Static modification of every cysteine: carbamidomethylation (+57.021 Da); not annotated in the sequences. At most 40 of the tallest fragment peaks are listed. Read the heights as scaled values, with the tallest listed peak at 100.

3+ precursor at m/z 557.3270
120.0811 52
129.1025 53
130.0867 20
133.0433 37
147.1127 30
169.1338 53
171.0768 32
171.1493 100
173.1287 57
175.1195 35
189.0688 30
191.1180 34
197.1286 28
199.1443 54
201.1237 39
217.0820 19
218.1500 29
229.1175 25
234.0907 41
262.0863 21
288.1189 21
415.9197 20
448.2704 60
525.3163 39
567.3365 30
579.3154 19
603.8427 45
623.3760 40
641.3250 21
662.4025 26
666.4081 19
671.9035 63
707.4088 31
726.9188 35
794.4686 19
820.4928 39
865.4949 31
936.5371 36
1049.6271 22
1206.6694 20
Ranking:
#1 VVEPPVLAAQVHALAR (strong, 90%)
Mods: none | Molecular formula: C76H128N22O20 | Monoisotopic mass: 1668.9675 Da | Cleavages seen: 10 of 15 | Source protein: Proteasome accessory factor C (FRAAL2881, Q0RLS9) | Location: 296-311 | Species: Frankia alni | Observed mass: 1668.959 Da
Interpreted peaks:
  171.1493 a2
  175.1195 y1
  199.1443 b2
  448.2704 y13³⁺
  525.3163 y10²⁺
  567.3365 y5
  623.3760 y12²⁺
  666.4081 y6
  671.9035 y13²⁺
  794.4686 y7
  865.4949 y8
  936.5371 y9
  1049.6271 y10
Another precursor seems to contribute: CTTVSEAVIKDFVAK (3+), giving y1 147.1127, y2 218.1500, b2 262.0863, y5 579.3154, y6 707.4088, y7 820.4928, y11 1206.6694

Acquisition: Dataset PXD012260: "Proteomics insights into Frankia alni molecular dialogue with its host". This one is from Frankia alni ACN14a. Conditions of this sample: strain: ACN14a. Cleaved with trypsin. Instrument | Q Exactive.